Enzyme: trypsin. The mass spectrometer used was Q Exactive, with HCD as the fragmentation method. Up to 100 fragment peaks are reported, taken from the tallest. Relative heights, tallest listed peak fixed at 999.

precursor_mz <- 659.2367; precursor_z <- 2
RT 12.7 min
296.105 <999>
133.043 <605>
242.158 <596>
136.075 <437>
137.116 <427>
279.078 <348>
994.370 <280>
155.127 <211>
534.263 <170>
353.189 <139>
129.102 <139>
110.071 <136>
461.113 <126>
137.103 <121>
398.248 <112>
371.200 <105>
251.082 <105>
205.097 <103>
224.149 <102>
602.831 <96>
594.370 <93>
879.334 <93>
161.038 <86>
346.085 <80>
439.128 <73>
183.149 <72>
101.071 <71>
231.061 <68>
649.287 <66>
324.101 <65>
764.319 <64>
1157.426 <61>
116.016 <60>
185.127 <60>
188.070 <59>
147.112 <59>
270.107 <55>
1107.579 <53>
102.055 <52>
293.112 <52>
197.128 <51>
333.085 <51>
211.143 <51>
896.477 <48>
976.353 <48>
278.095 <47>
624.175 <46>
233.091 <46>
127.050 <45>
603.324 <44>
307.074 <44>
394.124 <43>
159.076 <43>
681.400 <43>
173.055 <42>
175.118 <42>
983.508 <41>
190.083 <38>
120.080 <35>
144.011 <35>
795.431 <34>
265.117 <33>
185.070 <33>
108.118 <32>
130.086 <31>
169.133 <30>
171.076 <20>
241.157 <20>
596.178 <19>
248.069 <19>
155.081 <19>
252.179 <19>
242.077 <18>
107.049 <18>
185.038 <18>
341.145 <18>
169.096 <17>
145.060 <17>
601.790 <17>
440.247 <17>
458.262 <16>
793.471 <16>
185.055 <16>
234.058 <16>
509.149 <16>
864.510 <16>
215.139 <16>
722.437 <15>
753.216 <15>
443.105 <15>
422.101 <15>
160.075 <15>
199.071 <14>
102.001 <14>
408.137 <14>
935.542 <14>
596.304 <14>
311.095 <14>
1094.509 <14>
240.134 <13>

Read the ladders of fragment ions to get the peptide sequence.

The precursor appears at m/z 659.2367 with charge 2+; its neutral mass is 1316.459 Da.

y ladder as read from the C-terminus, with water plus a proton (19.018) as the base:
y1 155.127: +136.109 = K(+8.01)
y2 242.158: +87.031 = S
y3 371.200: +129.042 = E
y4 534.263: +163.063 = Y
y5 649.287: +115.024 = D
y6 764.319: +115.032 = D
y8 994.370: +230.051 = tentatively D + D
y9 1157.426: +163.056 = Y
Last y ion to MH+: 160.04 = C(+57.02)

Stepping through the b ions from the N-terminus, beginning from a proton (1.007):
b2 324.101: +323.094 = perhaps C(+57.02) + Y (order unknown)
b3 439.128: +115.027 = D

Between the cleavages of b 439.128 and y 764.319, by the precursor mass: 115.03 = D

Sequence matched: C(cam)YDDDDYESK(+8) (theoretical mass 1316.459 Da).

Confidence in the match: 0.99
Labelled peaks:
- a2+, 296.105
- a1+, 133.043
- y2+, 242.158
- immonium Y, 136.075
- y1-H2O+, 137.116
- y8+, 994.370
- y1+, 155.127
- y4+, 534.263
- y3-H2O+, 353.189
- internal-DDDD, 461.113
- y3+, 371.200
- y2-H2O+, 224.149
- internal-DDD, 346.085
- b3+, 439.128
- internal-DD, 231.061
- y5+, 649.287
- b2+, 324.101
- y6+, 764.319
- y9+, 1157.426
- immonium E, 102.055
- internal-YE, 293.112
- y8-H2O+, 976.353
- internal-YDD, 394.124
- internal-YE-CO, 265.117
- internal-YDDD, 509.149
- internal-DYE, 408.137